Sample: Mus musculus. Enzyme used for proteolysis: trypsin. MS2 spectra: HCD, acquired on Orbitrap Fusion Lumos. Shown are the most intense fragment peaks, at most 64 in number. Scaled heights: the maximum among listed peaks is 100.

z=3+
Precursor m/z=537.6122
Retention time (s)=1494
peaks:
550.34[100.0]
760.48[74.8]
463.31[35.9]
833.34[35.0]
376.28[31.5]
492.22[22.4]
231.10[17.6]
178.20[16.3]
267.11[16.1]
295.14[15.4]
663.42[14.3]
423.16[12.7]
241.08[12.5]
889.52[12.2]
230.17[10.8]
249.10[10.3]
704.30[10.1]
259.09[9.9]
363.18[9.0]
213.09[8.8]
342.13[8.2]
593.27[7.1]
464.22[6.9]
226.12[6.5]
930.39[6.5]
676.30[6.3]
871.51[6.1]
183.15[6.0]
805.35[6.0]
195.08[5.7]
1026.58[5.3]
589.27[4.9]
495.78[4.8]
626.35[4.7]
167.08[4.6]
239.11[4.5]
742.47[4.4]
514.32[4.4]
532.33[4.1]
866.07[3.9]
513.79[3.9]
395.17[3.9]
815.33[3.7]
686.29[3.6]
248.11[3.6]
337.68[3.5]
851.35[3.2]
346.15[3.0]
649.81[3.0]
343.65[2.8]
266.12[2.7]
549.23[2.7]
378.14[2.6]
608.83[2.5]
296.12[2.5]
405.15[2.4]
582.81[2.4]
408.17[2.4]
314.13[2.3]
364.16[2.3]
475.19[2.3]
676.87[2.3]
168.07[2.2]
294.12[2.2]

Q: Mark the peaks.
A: 376.28 = y1+ +K[TMT6plex], 463.31 = y2+ +S, 550.34 = y3+ +S, 663.42 = y4+ +L, 760.48 = y5+ +P, 889.52 = y6+ +E, 1026.58 = y7+ +H, 513.79 = y7++, 626.35 = y9++ +PQ, 676.87 = y10++ +T, 259.09 = b2+ +EE, 851.35 = b7+, 532.33 = y3-H2O+, 742.47 = y5-H2O+, 871.51 = y6-H2O+, 241.08 = b2-H2O+, 342.13 = b3-H2O+, 704.30 = b6-H2O+, 833.34 = b7-H2O+, 930.39 = b8-H2O+, 231.10 = a2+, 226.12 = int(PQ), 239.11 = int(HE-CO), 249.10 = int(HE-H2O), 266.12 = int(QH), 267.11 = int(HE), 346.15 = int(HEP-H2O), 363.18 = int(PQH), 364.16 = int(HEP), 395.17 = int(QHE), 464.22 = int(TPQH), 492.22 = int(PQHE), 589.27 = int(PQHEP), 230.17 = tag ion

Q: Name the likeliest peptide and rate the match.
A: EETPQHEPLSSK[TMT6plex] (prob. 0.99)

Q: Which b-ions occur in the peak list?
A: b2 and b7.

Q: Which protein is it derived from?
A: tRNA-splicing endonuclease subunit Sen2 (Tsen2, Q6P7W5), residues 145 to 156.

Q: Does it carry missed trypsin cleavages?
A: No site was missed.